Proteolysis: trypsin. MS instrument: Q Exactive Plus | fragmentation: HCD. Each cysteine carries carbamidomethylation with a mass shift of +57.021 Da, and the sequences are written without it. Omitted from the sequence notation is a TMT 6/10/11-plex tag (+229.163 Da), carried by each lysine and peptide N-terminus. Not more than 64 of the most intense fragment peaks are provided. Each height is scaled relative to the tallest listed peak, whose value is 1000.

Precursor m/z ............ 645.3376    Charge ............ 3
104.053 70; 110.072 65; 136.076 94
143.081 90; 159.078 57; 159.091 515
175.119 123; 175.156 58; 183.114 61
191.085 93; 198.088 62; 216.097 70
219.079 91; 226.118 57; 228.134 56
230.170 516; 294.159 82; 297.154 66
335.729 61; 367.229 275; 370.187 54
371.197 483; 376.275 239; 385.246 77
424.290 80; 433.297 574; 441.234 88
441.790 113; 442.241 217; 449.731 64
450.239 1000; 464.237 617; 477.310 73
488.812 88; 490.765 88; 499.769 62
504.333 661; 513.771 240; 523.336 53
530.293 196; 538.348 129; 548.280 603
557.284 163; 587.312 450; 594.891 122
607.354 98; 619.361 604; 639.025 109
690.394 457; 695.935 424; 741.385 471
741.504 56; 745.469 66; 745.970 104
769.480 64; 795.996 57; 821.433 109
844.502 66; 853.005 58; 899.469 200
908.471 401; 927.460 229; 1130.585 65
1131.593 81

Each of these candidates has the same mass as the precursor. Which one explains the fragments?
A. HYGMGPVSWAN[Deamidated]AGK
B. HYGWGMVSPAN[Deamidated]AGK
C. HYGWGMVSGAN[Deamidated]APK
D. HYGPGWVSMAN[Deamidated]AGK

D, that is, HYGPGWVSMAN[Deamidated]AGK.

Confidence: 99%
Marked peaks: 376.275 is y1+ +K; 433.297 is y2+ +G; 504.333 is y3+ +A; 619.361 is y4+ +N[Deamidated]; 690.394 is y5+ +A; 821.433 is y6+ +M; 908.471 is y7+ +S; 367.229 is b1+ +H; 530.293 is b2+ +Y; 587.312 is b3+ +G; 294.159 is b3++; 741.385 is b5+ +PG; 371.197 is b5++; 927.460 is b6+ +W; 464.237 is b6++; 513.771 is b7++ +V; 557.284 is b8++ +S; 548.280 is b8-H2O++; 899.469 is a6+; 191.085 is int(SM-CO); 219.079 is int(SM); 104.053 is imm. M; 110.072 is imm. H; 136.076 is imm. Y; 159.091 is imm. W; 230.170 is whole tag